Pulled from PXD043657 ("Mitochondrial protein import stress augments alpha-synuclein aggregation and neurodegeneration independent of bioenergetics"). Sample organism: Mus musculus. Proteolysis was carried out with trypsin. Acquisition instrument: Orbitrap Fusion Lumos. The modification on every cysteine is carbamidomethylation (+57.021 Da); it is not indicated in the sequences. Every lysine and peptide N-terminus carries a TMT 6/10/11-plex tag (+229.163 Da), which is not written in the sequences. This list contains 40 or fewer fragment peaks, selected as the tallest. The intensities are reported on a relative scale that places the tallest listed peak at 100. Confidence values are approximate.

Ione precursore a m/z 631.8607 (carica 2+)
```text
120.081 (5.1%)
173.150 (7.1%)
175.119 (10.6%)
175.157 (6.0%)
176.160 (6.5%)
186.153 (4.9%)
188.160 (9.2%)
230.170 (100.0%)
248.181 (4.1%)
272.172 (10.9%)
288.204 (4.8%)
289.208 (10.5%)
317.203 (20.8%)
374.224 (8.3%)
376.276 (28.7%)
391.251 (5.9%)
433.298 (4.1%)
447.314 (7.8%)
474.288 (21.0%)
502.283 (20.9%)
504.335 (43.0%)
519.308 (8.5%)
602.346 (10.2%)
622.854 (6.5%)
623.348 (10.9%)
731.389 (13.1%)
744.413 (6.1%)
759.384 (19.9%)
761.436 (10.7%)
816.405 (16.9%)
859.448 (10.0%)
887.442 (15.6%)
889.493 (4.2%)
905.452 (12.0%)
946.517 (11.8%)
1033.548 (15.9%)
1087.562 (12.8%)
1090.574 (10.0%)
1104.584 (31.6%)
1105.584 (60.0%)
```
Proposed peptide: SGQQEGAK
Estimated probability: 99%
PTMs: only the fixed ones
Chemical formula: C47[13C]8H93N13[15N]2O18
Monoisotopic mass: 1261.7032 Da
Precursor error: +2.9 ppm
Matched intensity: 62%
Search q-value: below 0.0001
Organism: Mus musculus
Neutral mass: 1261.707 Da
Ion assignments: 230.17: cleaved tag, 504.34: y3, 376.28: y1, 474.29: a3, 502.28: b3, 317.20: b1, 759.38: b5, 816.41: b6, 887.44: b7, 731.39: a5, 946.52: y7, 623.35: prec-NH3^2, 761.44: y5, 289.21: a1, 859.45: a7, 374.22: b2, 447.31: y2, 622.85: prec-H2O^2, 744.41: y5-NH3, 889.49: y6